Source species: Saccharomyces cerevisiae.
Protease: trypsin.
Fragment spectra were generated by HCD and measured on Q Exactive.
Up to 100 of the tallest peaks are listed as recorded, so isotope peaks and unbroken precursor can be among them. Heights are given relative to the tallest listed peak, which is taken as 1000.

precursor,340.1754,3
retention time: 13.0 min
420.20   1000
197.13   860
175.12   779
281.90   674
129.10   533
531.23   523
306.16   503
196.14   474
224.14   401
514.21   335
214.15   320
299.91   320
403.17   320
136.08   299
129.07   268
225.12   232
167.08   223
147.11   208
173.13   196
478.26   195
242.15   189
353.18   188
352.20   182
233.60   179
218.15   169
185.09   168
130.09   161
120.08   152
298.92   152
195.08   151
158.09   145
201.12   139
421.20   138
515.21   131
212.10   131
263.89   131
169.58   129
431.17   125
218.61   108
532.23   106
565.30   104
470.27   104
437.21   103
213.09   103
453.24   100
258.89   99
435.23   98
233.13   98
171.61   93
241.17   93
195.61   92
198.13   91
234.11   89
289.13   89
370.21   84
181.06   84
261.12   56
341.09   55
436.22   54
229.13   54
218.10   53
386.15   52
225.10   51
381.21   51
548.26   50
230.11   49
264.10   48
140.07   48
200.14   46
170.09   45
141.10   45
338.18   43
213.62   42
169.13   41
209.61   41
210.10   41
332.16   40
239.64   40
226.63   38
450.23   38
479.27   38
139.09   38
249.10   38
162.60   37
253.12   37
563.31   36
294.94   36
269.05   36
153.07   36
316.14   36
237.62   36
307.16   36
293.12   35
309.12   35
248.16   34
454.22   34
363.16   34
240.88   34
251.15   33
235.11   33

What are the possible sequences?
QIQTQNMR, secure, 99%

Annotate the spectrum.
mz,ion
420.20,y3
175.12,y1
531.23,y4-NH3
306.16,y2
224.14,b2-H2O
214.15,a2
403.17,y3-NH3
225.12,b2-NH3
242.15,b2
353.18,b3-NH3
352.20,b3-H2O
158.09,y1-NH3
421.20,y3 iso1
532.23,y4-NH3 iso1
437.21,y7-NH3^2
453.24,b4-H2O
289.13,y2-NH3
370.21,b3
548.26,y4
307.16,y2 iso1
454.22,b4-NH3

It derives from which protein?
Dolichyl-diphosphooligosaccharide--protein glycosyltransferase subunit 1 (OST1, P41543), residues 276 to 283.

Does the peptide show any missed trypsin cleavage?
No, none.